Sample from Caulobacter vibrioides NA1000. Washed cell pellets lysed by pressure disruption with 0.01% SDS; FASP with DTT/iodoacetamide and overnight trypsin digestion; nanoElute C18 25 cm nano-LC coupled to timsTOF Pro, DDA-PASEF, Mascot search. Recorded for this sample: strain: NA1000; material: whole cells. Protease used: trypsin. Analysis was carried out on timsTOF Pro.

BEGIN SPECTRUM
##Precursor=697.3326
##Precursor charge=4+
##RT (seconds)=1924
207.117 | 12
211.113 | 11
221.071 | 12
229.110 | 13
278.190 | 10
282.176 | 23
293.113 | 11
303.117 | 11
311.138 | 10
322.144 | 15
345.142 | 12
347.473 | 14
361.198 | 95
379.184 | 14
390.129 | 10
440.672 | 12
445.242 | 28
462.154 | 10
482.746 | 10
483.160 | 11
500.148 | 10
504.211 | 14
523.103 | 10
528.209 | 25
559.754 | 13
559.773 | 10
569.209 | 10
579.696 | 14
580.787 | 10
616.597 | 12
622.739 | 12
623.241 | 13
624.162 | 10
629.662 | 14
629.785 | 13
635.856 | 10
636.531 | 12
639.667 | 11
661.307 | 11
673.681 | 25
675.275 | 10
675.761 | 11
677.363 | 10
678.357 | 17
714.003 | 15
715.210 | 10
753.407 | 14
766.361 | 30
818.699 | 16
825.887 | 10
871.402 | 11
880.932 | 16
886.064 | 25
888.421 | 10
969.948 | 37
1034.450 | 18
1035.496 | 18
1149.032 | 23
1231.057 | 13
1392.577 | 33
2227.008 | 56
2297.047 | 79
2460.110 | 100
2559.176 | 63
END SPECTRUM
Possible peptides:
- LNVYASAEYEKNDEVRDSQVDWR: 90%
Mods: none
Molecular formula: C120H180N34O43
Matched intensity: 37%
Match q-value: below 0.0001
Species: Caulobacter vibrioides
Order not shown by the fragments: L1-N2, A5-E8, E10-E14, V15-D21
Peaks accounted for: y2 = 361.198, y9 2+ = 580.787, y19 3+ = 766.361, b22 3+ = 871.402, y14 2+ = 888.421, y15 2+ = 969.948, y19 2+ = 1149.032, y19 = 2297.047, y20 = 2460.110, y21 = 2559.176